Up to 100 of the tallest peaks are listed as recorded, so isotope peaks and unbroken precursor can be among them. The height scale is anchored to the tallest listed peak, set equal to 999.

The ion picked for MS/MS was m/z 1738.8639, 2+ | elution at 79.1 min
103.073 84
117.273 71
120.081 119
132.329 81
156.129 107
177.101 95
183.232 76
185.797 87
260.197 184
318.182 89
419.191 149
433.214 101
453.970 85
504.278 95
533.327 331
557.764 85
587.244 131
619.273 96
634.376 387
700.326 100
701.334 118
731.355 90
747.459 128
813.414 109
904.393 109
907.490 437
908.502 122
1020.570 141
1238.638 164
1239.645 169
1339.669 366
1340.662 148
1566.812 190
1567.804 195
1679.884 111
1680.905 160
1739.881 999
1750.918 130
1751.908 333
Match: GFVDLSDSTQVNNYWALNLTSMLC[Carbamidomethyl]LTSSVLK [strong]
PTMs: carbamidomethylation on C24
Elemental formula: C153H242N38O50S2
Monoisotopic mass: 3475.7003 Da
Precursor mass error: +3.7 ppm
Intensity explained: 54%
Cleavages seen: 12 of 30
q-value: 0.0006
Protein's organism: Homo sapiens
Observed mass: 3475.713 Da
Annotated peaks:
260.197: y2
533.327: y5
634.376: y6
747.459: y7
907.490: y8
1020.570: y9
1238.638: y11
1339.669: y12
1566.812: y14
1679.884: y15
1750.918: y16
419.191: b4
904.393: b9-H2O
177.101: a2
120.081: immonium F
908.502: y8+i
1239.645: y11+i
1340.662: y12+i
1567.804: y14+i

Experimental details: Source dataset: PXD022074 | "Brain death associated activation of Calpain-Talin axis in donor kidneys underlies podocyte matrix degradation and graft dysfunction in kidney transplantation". The sample comes from Homo sapiens. Experimental condition: run type: fraction series; material: kidney cortex biopsy, pooled; fraction: gel slice 18. Proteolytic enzyme: trypsin. The experiment used Q Exactive HF as its mass spectrometer.